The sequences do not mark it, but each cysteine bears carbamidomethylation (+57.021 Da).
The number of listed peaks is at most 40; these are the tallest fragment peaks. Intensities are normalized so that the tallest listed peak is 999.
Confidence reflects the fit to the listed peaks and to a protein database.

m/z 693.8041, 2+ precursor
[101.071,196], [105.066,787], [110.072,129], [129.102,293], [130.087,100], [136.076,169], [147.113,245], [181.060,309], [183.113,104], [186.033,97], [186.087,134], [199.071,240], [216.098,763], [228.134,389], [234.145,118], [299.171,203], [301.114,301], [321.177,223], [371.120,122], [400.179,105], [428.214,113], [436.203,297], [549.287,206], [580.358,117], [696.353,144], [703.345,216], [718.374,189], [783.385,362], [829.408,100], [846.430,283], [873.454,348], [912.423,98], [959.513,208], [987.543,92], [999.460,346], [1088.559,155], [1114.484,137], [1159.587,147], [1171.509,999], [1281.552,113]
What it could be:
* SQGDSESFLDSSK | 0.99
Formula: C56H87N15O26; Monoisotopic mass: 1385.5947 Da; Mass error: -0.7 ppm; Explained intensity: 56%; Bonds covered: 11 of 12; Source protein: B-cell CLL/lymphoma 7 protein family member A (bcl7a, Q5XFY4); Taxon: Danio rerio; Measured neutral mass: 1385.594 Da
Peak assignments: 101.071: immonium Q, 129.102: y1-H2O, 130.087: y1-NH3, 147.113: y1, 186.087: internal QG, 199.071: b2-NH3, 216.098: b2, 234.145: y2, 301.114: internal QGD, 321.177: y3, 371.120: b4-NH3, 436.203: y4, 549.287: y5, 696.353: y6, 783.385: y7, 912.423: y8, 999.460: y9, 1114.484: y10, 1171.509: y11, 1281.552: y12-H2O

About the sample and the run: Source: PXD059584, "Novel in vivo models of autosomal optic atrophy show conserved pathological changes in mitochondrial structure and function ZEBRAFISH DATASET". The sample was taken from Danio rerio. Recorded for this sample: material: larval heads. Digestion was done with trypsin. These spectra were measured on Q Exactive. Fragments with a clear isotope pattern were recalculated as singly charged ions.